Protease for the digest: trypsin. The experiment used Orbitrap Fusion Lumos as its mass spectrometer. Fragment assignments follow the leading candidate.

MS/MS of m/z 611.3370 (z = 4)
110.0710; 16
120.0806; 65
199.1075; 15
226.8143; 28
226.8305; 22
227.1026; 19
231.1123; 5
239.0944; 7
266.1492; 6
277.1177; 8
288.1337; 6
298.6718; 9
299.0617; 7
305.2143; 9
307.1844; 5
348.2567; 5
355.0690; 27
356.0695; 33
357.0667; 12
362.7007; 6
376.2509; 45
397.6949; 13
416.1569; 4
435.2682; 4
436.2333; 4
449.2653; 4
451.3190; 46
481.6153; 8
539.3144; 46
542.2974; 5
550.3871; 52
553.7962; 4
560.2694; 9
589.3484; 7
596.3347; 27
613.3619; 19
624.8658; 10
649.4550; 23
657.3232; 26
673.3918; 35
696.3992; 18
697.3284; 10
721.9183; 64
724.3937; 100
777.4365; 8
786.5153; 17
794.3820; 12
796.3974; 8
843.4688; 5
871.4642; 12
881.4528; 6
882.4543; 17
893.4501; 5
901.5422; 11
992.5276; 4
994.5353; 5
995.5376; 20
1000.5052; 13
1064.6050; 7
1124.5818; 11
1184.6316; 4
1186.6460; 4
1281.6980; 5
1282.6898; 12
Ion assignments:
mz,ion
451.32,y1 +K[+304.2071]
550.39,y2 +V
649.46,y3 +V
786.52,y4 +H
901.54,y5 +D
1064.61,y6 +Y
589.35,y7++ +L
624.87,y8++ +A
673.39,y9++ +P
449.27,y9+++
721.92,y10++ +P
481.62,y10+++
376.25,b1 +[+304.2071]-A
539.31,b2 +Y
596.33,b3 +G
724.39,b4 +Q
871.46,b5 +F
1000.51,b6 +E
777.44,y11-H2O++
348.26,a1
696.40,a4
843.47,a5
199.11,internal EP-CO
227.10,internal EP
266.15,internal PPA
277.12,internal FE
416.16,internal YDH
542.30,internal PPALY
560.27,internal PALYD
657.32,internal PPALYD
697.33,internal PALYDH
110.07,immonium H
120.08,immonium F
305.21,whole tag
Peptide matches:
1. [+304.2071]-AYGQFEPPALYDHVVK[+304.2071] | secure, 99%
Modified residues: a TMTpro tag on the N-terminus and a TMTpro tag on K16 | Elemental formula: C103[13C]14H174N22[15N]4O30 | Theoretical neutral mass: 2441.3240 Da | Matched intensity: 70% | Bond coverage: 15 of 15 | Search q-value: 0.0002 | Precursor neutral mass: 2441.319 Da | Order not shown by the fragments: none